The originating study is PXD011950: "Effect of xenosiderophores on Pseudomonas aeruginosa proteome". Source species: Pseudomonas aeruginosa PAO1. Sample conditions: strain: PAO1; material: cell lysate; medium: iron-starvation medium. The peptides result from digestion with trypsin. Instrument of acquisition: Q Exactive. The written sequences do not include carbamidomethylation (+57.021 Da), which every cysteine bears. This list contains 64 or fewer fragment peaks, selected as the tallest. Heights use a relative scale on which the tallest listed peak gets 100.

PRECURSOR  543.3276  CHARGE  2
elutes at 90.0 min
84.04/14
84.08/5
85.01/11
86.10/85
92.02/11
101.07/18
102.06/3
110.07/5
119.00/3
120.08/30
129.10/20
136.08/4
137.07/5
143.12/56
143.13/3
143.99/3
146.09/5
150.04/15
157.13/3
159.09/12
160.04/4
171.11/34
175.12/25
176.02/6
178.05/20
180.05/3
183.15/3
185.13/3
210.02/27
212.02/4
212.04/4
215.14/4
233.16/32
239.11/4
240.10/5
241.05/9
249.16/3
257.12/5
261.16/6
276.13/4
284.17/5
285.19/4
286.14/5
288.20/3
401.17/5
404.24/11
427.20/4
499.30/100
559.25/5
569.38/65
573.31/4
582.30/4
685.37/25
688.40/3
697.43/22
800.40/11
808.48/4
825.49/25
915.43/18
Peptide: LFQQPALLR
Estimated confidence: 99%
Mods: none
Calculated mass: 1084.6393 Da
Error: +1.2 ppm
Intensity explained: 43%
Backbone bonds with an ion: 6 of 8
Protein: HDOD domain-containing protein (PA4955, Q9HUL0)
Position in protein: 416-424
Measured neutral mass: 1084.641 Da
Order taken from the database: L1-F2, P5-A6
Ion assignments: 175.12 = y1, 288.20 = y2, 569.38 = y5, 285.19 = y5++, 697.43 = y6, 825.49 = y7, 261.16 = b2, 685.37 = b6, 808.48 = y7-NH3, 233.16 = a2, 84.04 = immonium Q-NH3, 86.10 = immonium L/I, 101.07 = immonium Q, 120.08 = immonium F
Likely co-fragmented peptide: GLDDWPGVAR/2 at m/z 543.27, with 171.11 = b2, 286.14 = b3, 401.17 = b4, 499.30 = y5, 800.40 = y7, 915.43 = y8